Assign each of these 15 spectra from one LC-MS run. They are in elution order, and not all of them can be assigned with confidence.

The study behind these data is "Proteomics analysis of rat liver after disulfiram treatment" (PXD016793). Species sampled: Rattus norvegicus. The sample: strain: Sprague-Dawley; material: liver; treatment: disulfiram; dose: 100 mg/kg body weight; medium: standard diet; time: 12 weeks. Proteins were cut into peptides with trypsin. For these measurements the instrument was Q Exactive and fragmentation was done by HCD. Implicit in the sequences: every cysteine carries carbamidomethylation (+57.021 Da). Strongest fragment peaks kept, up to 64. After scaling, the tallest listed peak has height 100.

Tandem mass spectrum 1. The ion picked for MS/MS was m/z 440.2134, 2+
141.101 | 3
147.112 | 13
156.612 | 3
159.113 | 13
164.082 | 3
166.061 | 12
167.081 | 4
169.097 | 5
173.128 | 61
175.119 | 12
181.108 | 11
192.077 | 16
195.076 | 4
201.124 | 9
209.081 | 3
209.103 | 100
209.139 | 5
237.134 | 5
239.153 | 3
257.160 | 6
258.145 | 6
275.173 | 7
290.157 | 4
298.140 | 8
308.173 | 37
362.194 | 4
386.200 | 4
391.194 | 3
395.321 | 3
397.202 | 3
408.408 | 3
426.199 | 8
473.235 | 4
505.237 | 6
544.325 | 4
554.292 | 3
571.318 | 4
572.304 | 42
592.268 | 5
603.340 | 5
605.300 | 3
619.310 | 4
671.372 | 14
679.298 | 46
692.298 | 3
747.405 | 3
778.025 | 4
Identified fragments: y(1) = 175.119, y(3) = 391.194, y(4) = 505.237, y(5) = 592.268, y(6) = 679.298, b(2) = 201.124, a(2) = 173.128
Rank 1: SLSSNTDR - very high
Calculated mass: 878.4094 Da
Likely also present: AHVPAEQK, charge 2, m/z 440.24; its peaks: y(1) = 147.112, b(2) = 209.103, y(2) = 275.173, b(3) = 308.173, y(5) = 572.304, b(6) = 605.300, y(6) = 671.372

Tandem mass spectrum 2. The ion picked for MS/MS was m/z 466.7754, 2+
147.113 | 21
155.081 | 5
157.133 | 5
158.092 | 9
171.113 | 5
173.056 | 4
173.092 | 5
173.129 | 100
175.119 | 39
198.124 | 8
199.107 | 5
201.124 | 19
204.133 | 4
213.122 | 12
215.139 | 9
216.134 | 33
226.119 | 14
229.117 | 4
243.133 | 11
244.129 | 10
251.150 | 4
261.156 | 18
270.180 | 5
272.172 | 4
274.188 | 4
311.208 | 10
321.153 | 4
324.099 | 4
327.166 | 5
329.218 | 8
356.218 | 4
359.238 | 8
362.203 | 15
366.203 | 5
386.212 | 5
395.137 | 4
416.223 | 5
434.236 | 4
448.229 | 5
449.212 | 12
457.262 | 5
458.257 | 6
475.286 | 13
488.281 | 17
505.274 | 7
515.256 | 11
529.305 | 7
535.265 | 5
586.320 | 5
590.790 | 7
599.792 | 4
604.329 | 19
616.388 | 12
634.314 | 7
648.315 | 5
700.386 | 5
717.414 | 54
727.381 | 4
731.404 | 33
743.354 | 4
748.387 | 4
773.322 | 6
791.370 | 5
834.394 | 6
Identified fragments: y(1) = 147.113, y(2) = 261.156, y(3) = 362.203, y(4) = 475.286, y(5) = 604.329, y(6) = 717.414, b(2) = 216.134, b(3) = 329.218, b(4) = 458.257, y(2)-NH3 = 244.129, y(5)-H2O = 586.320, y(6)-NH3 = 700.386, b(2)-H2O = 198.124, b(2)-NH3 = 199.107, b(3)-H2O = 311.208, internal-LEL = 356.218, internal-LELT = 457.262
Rank 1: SKLELTNK - very high
Calculated mass: 931.5338 Da

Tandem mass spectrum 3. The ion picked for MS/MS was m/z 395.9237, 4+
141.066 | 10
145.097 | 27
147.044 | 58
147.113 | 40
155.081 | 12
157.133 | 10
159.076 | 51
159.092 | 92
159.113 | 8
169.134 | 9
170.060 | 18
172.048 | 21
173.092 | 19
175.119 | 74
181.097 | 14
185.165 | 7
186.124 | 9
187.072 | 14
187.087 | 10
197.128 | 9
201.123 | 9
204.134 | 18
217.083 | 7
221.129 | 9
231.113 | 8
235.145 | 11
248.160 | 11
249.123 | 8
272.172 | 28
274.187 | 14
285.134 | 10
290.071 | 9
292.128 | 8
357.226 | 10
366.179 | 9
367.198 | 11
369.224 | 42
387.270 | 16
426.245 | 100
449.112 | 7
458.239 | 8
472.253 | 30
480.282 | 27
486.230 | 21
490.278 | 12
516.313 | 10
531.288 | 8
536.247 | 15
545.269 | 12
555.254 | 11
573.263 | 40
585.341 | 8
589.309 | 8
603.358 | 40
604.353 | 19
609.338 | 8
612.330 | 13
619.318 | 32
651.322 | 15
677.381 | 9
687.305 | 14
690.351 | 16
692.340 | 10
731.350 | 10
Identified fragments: y(1) = 175.119, y(2) = 274.187, y(4) = 536.247, b(2) = 292.128, y(3)-CH4SO = 357.226, y(4)-CH4SO = 472.253
Rank 1: YQFHSNHMDM(ox)VR - high / YQFHSNHM(ox)DMVR - very low
The site of the modification is ambiguous.
Calculated mass: 1579.6660 Da

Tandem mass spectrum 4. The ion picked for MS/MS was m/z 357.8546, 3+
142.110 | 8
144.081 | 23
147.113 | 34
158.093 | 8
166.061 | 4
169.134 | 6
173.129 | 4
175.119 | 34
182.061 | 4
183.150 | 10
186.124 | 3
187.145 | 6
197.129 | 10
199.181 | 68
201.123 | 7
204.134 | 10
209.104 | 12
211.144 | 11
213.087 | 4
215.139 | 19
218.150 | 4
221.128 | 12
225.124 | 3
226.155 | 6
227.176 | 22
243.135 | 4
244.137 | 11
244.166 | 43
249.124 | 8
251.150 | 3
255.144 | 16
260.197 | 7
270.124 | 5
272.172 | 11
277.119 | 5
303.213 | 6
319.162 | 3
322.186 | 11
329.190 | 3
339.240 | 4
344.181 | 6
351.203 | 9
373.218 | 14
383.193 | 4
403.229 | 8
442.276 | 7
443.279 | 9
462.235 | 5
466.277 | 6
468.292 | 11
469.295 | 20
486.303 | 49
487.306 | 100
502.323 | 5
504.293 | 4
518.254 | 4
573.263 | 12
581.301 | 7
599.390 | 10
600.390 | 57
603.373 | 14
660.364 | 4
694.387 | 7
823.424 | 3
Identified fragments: y(1) = 175.119, y(2) = 303.213, y(3) = 466.277, y(4) = 581.301, y(5) = 694.387, y(6) = 823.424, b(2) = 249.124, y(1)-NH3 = 158.093, a(2) = 221.128
Rank 1: TFELDYKR - high
Calculated mass: 1070.5397 Da

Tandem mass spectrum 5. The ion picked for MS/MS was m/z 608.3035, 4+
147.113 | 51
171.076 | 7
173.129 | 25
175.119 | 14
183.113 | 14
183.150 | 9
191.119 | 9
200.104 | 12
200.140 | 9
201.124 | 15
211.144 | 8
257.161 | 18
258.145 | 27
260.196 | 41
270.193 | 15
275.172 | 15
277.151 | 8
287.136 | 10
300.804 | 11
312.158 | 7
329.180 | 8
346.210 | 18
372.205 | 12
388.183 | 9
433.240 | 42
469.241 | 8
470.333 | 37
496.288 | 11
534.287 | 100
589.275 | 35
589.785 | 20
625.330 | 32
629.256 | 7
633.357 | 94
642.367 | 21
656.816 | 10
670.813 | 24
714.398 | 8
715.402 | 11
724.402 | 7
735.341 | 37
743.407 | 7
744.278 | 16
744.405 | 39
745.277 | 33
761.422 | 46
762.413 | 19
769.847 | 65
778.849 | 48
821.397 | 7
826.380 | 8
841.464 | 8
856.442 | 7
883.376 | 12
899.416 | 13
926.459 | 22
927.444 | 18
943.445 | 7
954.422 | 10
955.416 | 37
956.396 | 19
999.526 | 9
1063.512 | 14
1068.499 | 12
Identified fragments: y(1) = 147.113, y(2) = 275.172, y(3) = 346.210, y(4) = 433.240, y(5) = 534.287, y(6) = 633.357, y(7) = 761.422, b(2) = 270.193, b(4) = 496.288, b(5) = 625.330, b(6) = 724.402, b(8) = 926.459, b(9) = 1063.512, b(10)++ = 589.275, b(11)++ = 670.813, b(12)++ = 735.341, b(13)++ = 778.849, b(15)++ = 899.416, y(2)-H2O = 257.161, y(2)-NH3 = 258.145, y(3)-NH3 = 329.180, y(7)-H2O = 743.407, y(7)-H2O++ = 372.205, b(3)-H2O++ = 175.119, b(13)-H2O++ = 769.847, b(14)-H2O++ = 826.380, internal-SI-CO = 173.129, internal-SI-H2O = 183.113, internal-IP-CO = 183.150, internal-AQ = 200.104, internal-SI = 201.124, internal-IP = 211.144, internal-SAQ = 287.136, internal-TSAQ = 388.183
Rank 1: RIPEEVSDHNYESIQVTSAQK - very high
Calculated mass: 2429.1823 Da

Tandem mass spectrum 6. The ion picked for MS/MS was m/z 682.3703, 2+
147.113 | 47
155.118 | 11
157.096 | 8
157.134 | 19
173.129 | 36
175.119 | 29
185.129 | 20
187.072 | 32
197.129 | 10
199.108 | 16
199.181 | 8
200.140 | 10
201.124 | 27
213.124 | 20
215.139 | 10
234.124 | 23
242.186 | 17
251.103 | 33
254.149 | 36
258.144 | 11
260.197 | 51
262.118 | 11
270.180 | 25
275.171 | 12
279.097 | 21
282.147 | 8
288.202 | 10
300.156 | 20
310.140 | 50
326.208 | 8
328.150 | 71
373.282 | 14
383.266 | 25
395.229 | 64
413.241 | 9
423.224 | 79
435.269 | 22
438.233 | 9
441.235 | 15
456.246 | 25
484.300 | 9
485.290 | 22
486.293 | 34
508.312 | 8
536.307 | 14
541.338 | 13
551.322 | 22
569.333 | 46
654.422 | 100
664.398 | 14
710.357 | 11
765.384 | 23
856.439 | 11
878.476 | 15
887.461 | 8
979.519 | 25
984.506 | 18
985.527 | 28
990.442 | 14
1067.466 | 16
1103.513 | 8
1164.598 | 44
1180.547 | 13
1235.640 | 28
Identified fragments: y(1) = 175.119, y(3) = 435.269, y(6) = 765.384, y(7) = 878.476, y(8) = 979.519, y(10) = 1164.598, y(11) = 1235.640, b(2) = 200.140
Rank 1: KAGQTLSQDLFR - high
Calculated mass: 1362.7256 Da

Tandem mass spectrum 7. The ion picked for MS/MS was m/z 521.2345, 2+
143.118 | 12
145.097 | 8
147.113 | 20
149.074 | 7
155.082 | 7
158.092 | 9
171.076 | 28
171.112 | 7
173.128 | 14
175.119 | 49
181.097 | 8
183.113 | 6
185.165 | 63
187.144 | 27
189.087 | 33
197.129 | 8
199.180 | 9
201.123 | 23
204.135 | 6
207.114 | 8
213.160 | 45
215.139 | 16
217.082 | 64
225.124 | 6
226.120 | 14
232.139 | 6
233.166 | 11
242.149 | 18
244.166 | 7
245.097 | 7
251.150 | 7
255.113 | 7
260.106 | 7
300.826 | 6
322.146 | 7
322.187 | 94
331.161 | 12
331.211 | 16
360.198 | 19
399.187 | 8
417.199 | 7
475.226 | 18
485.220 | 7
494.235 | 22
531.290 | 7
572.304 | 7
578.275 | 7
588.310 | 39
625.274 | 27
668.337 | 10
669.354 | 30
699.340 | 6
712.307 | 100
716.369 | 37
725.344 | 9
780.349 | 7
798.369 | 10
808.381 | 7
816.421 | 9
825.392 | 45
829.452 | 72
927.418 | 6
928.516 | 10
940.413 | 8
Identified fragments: y(1) = 175.119, y(2) = 322.187, y(4) = 494.235, y(5) = 625.274, y(6) = 712.307, y(7) = 825.392, y(8) = 940.413, b(2) = 217.082, b(4) = 417.199, y(1)-NH3 = 158.092, b(4)-H2O = 399.187, a(2) = 189.087
Rank 1: TDISMGDFR - high
Calculated mass: 1040.4597 Da
Likely also present: IVLQIDNAR, charge 2, m/z 521.31; its peaks: b(2) = 213.160, y(3) = 360.198, y(4) = 475.226, y(5) = 588.310, y(6) = 716.369, y(7) = 829.452, y(8) = 928.516

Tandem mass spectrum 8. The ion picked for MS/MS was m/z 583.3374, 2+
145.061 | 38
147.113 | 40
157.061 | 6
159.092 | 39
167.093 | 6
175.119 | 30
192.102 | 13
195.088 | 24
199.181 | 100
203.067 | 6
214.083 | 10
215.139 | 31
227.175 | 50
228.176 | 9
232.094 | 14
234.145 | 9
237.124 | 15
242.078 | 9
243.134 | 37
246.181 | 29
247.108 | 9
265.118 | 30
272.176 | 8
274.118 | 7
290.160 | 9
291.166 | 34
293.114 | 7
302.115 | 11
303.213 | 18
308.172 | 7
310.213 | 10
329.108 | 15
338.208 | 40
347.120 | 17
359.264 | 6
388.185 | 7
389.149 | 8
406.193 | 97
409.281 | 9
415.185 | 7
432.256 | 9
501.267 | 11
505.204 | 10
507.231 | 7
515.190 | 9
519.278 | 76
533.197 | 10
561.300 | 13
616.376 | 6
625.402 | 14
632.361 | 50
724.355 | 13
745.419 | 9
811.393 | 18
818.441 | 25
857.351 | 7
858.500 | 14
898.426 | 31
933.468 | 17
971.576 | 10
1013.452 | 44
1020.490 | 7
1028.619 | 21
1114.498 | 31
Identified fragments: y(1) = 175.119, y(6) = 616.376, y(7) = 745.419, y(8) = 858.500, y(9) = 971.576, y(10) = 1028.619, b(2) = 195.088, b(3) = 308.172, b(3)-H2O = 290.160, a(2) = 167.093
Rank 1: HGLLESAVLAR - high
Calculated mass: 1164.6615 Da
Likely also present: LLLEYTDSSYEEKR, charge 3, m/z 582.62; its peaks: b(2) = 227.175, y(2) = 303.213, y(3) = 432.256, y(4) = 561.300, b(5) = 632.361, y(6) = 811.393, y(7) = 898.426, y(8) = 1013.452, y(9) = 1114.498

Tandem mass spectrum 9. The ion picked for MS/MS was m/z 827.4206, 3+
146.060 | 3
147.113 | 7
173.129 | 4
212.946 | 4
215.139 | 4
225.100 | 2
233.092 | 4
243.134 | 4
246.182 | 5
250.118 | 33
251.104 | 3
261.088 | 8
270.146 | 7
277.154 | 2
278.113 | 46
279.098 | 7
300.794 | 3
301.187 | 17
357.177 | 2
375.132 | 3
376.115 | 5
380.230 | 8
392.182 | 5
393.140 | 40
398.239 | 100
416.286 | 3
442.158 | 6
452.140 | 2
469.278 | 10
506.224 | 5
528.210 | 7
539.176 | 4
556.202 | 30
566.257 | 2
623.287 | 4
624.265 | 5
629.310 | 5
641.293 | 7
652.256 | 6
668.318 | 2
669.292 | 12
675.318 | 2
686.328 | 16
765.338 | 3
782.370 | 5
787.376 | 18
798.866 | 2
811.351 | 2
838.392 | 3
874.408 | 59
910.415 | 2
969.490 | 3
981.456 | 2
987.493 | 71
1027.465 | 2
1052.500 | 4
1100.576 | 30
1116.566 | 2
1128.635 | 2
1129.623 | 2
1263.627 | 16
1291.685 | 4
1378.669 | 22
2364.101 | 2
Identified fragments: y(1) = 147.113, y(2) = 246.182, y(4) = 416.286, y(10) = 1128.635, y(11) = 1291.685, b(2) = 243.134, b(5) = 566.257, b(8) = 811.351, b(9) = 910.415, b(10) = 981.456, b(11) = 1052.500, a(2) = 215.139
Rank 1: LEEGHSSAVAAHYNELQEVGLVK - high
Calculated mass: 2479.2343 Da
Likely also present: NYDYILSTGCAPPGK, charge 2, m/z 828.39; its peaks: b(2) = 278.113, y(3) = 301.187, b(3) = 393.140, y(4) = 398.239, y(5) = 469.278, b(4) = 556.202, y(6) = 629.310, b(5) = 669.292, y(7) = 686.328, b(6) = 782.370, y(8) = 787.376, y(9) = 874.408, y(10) = 987.493, y(11) = 1100.576, y(13) = 1378.669

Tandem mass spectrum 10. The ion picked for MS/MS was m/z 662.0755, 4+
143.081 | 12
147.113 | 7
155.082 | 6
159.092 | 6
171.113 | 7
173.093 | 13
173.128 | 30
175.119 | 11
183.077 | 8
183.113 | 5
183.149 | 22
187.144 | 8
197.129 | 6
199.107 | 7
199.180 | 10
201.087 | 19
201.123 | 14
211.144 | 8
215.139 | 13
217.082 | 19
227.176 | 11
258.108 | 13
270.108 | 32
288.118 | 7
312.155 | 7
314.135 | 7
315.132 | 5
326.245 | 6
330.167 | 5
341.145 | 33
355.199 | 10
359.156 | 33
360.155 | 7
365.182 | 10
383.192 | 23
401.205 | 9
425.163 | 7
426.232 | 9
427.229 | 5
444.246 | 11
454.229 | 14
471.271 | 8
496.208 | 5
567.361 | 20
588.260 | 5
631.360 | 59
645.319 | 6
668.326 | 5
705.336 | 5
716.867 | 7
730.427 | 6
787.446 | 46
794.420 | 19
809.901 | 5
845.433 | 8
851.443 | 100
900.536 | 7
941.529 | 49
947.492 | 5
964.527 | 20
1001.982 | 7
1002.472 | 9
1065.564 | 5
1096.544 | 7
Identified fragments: y(1) = 175.119, y(4) = 588.260, y(12)++ = 716.867, y(13)++ = 809.901, y(14)++ = 845.433, y(17)++ = 1001.982, y(17)+++ = 668.326, b(2) = 201.087, b(4) = 401.205, b(2)-H2O = 183.077, b(4)-H2O = 383.192, a(2) = 173.093, imm W = 159.092
Rank 1: EALSIEPTDAWSVHTVAHIHEM(ox)R - high
Calculated mass: 2644.2704 Da
Likely also present: AADTIGYPVM(ox)IR, charge 2, m/z 661.84; its peaks: b(2) = 143.081, b(3) = 258.108, b(4) = 359.156, y(5) = 631.360, y(7) = 851.443, y(8) = 964.527

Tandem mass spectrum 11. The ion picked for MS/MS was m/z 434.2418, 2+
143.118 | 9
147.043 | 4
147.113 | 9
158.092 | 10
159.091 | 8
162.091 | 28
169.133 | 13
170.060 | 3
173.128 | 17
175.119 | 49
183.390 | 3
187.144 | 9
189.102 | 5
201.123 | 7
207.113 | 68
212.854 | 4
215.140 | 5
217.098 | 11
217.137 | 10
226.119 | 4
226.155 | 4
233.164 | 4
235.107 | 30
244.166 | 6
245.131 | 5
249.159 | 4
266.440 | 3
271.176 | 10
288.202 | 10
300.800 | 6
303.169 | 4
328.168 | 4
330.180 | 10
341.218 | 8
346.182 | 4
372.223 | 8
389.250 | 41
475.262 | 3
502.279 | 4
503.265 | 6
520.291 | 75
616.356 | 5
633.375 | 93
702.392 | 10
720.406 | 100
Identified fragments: y(1) = 175.119, y(2) = 288.202, y(3) = 389.250, y(4) = 520.291, y(5) = 633.375, y(6) = 720.406, b(2) = 235.107, y(1)-NH3 = 158.092, y(2)-NH3 = 271.176, y(3)-NH3 = 372.223, y(4)-H2O = 502.279, y(4)-NH3 = 503.265, y(6)-H2O = 702.392, b(2)-H2O = 217.098, b(3)-H2O = 330.180, a(2) = 207.113, internal-SI-CO = 173.128, internal-TL-CO = 187.144, internal-SI = 201.123, internal-TL = 215.140, internal-IM-CO = 217.137, internal-IM = 245.131
Rank 1: FSIMTLR - low / FSLMTLR - low
I/L variants: identical fragment masses.

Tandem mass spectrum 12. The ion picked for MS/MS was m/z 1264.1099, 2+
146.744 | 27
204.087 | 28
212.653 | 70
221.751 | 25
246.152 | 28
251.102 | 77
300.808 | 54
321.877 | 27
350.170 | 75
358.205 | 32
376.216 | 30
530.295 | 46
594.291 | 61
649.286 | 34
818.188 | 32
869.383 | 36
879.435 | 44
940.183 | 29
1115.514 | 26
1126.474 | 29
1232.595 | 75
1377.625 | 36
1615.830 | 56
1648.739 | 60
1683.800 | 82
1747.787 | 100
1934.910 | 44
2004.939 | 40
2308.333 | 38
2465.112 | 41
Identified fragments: y(3) = 376.216, y(5) = 594.291, y(7) = 879.435, y(14) = 1747.787, b(2) = 251.102, b(3) = 350.170, b(12) = 1377.625, b(14) = 1648.739, b(17) = 2004.939, y(3)-H2O = 358.205, b(6)-H2O = 649.286
Rank 1: SYVYGPIPHTFDRDWVAM(ox)QTK - high
Calculated mass: 2526.2002 Da

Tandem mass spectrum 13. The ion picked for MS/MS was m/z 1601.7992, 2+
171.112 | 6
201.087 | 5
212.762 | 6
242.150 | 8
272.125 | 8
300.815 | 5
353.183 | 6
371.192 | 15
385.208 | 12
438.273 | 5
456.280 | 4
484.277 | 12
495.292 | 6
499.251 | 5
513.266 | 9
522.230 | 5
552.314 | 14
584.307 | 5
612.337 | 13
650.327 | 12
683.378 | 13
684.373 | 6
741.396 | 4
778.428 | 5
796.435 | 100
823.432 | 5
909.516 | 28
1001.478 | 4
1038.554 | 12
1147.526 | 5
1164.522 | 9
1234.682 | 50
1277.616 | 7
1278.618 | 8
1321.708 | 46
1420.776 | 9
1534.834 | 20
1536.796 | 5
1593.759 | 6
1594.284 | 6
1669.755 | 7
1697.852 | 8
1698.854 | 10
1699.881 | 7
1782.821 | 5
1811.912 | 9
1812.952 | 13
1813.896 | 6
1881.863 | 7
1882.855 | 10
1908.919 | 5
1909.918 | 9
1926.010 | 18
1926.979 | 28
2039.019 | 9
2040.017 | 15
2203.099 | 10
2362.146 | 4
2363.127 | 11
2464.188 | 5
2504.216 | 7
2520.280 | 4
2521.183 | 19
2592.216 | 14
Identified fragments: y(3) = 438.273, y(4) = 495.292, y(5) = 552.314, y(7) = 796.435, y(8) = 909.516, y(9) = 1038.554, y(11) = 1234.682, y(12) = 1321.708, y(13) = 1420.776, y(14) = 1534.834, y(16) = 1811.912, y(17) = 1926.010, y(18) = 2039.019, y(20) = 2362.146, b(2) = 171.112, b(3) = 242.150, b(4) = 371.192, b(5) = 484.277, b(6) = 612.337, b(7) = 683.378, b(10) = 1001.478, b(11) = 1164.522, b(12) = 1277.616, b(16) = 1782.821, b(17) = 1881.863, b(23) = 2504.216, y(17)-NH3 = 1908.919, b(4)-H2O = 353.183, b(9)-H2O = 823.432, b(11)-NH3 = 1147.526, a(5) = 456.280, internal-AE = 201.087, internal-AAE = 272.125, internal-AAEL = 385.208, internal-PFGGYK = 650.327, b(12) isotope = 1278.618, b(17) isotope = 1882.855, y(17)-NH3 isotope = 1909.918, y(18) isotope = 2040.017
Rank 1: VAAELQAGTCYINNYNVSPVELPFGGYKK - very high
Calculated mass: 3201.5805 Da

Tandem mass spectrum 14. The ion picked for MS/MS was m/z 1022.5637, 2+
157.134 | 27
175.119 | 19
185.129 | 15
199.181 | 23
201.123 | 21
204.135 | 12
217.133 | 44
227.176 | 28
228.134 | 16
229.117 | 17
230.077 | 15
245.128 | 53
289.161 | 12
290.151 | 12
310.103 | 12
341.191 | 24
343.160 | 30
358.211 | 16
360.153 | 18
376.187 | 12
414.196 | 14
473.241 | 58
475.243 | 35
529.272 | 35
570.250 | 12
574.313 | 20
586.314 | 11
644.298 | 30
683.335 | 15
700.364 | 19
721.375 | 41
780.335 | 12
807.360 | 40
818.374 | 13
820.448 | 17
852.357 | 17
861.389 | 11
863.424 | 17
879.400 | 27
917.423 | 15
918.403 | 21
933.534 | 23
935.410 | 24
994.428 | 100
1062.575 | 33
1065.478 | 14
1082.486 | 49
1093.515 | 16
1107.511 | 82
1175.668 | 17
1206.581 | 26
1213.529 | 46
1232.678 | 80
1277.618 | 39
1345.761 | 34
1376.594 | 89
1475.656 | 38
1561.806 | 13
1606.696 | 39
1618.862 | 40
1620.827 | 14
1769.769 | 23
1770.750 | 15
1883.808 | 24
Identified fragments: y(1) = 175.119, y(2) = 289.161, y(3) = 475.243, y(4) = 574.313, y(5) = 721.375, y(6) = 820.448, y(7) = 933.534, y(8) = 1062.575, y(9) = 1175.668, y(10) = 1232.678, y(11) = 1345.761, y(14) = 1618.862, b(2) = 227.176, a(2) = 199.181
Rank 1: LLAQGSELGLELVFVWNR - very high
Calculated mass: 2043.1153 Da

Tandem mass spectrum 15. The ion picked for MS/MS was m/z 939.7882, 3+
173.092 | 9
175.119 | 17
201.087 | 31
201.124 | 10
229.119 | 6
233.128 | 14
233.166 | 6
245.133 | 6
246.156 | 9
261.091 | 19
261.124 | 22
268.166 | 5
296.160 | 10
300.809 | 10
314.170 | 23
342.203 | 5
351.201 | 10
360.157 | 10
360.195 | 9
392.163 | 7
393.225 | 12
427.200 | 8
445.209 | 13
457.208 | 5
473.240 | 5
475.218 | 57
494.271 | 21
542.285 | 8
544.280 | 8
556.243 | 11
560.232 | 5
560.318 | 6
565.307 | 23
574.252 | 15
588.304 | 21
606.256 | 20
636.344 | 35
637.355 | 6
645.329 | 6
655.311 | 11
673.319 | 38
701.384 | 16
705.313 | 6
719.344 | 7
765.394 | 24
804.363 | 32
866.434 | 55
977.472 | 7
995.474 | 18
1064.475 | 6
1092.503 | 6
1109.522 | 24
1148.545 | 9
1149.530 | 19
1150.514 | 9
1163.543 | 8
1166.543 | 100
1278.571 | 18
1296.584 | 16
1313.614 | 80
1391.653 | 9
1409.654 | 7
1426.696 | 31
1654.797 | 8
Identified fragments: y(1) = 175.119, y(2) = 246.156, y(3) = 393.225, y(4) = 494.271, y(5) = 565.307, y(6) = 636.344, y(7) = 765.394, y(8) = 866.434, y(9) = 995.474, y(10) = 1109.522, y(11) = 1166.543, y(12) = 1313.614, y(13) = 1426.696, y(15) = 1654.797, b(2) = 201.087, b(3) = 314.170, b(4) = 445.209, b(5) = 574.252, b(6) = 673.319, b(7) = 804.363, b(9) = 1064.475, b(10) = 1163.543, b(11) = 1278.571, b(12) = 1391.653, y(9)-H2O = 977.472, y(10)-NH3 = 1092.503, y(11)-H2O = 1148.545, y(11)-NH3 = 1149.530, y(12)-NH3 = 1296.584, y(13)-NH3 = 1409.654, b(3)-H2O = 296.160, b(4)-H2O = 427.200, b(5)-H2O = 556.243, b(6)-H2O = 655.311, a(2) = 173.092, a(6) = 645.329, internal-EV-CO = 201.124, internal-EV = 229.119, internal-PY-CO = 233.128, internal-LM = 245.133, internal-ME = 261.091, internal-PY = 261.124, internal-DIL = 342.203, internal-MEV = 360.157, internal-MPY = 392.163, internal-EVMP = 457.208, internal-LMEV = 473.240, internal-PYVD = 475.218, internal-PYVDI = 588.304, internal-PYVDIL = 701.384
Rank 1: EALMEVMPYVDILFGNETEAATFAR - very high
Calculated mass: 2816.3401 Da